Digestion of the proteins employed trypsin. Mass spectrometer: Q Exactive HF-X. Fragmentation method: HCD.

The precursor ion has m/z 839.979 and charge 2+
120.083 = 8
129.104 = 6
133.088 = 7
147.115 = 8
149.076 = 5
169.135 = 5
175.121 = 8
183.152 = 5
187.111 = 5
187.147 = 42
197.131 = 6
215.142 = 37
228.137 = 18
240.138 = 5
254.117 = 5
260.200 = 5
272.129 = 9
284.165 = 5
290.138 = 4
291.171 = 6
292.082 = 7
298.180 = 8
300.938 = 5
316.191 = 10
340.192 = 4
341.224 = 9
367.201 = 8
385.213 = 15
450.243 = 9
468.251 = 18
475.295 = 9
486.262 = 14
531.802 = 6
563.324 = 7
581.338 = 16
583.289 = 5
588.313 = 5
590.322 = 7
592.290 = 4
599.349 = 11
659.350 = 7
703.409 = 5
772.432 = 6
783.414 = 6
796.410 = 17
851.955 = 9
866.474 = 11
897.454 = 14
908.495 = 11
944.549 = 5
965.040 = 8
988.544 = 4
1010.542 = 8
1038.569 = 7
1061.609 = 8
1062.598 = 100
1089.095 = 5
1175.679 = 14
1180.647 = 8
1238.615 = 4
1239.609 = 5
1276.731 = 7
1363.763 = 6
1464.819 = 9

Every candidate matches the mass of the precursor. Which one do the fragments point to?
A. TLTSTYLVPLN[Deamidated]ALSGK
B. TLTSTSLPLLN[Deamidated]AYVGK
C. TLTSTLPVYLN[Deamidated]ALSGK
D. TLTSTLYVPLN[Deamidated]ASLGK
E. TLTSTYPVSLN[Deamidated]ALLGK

C: TLTSTLPVYLN[Deamidated]ALSGK. Looking at matched b and y ions, we get 11 for A, 7 for B, 14 for C, 12 for D and 7 for E.

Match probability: 0.99
Annotated peaks:
mz,ion
147.115,y1
291.171,y3
475.295,y5
590.322,y6
703.409,y7
866.474,y8
1062.598,y10
531.802,y10++
1175.679,y11
1276.731,y12
1363.763,y13
1464.819,y14
215.142,b2
316.191,b3
129.104,y1-H2O
187.111,y2-NH3
197.131,b2-H2O
298.180,b3-H2O
385.213,b4-H2O
486.262,b5-H2O
599.349,b6-H2O
187.147,a2
272.129,TST-H2O internal
290.138,TST internal
588.313,PVYLN[Deamidated] internal
659.350,PVYLN[Deamidated]A internal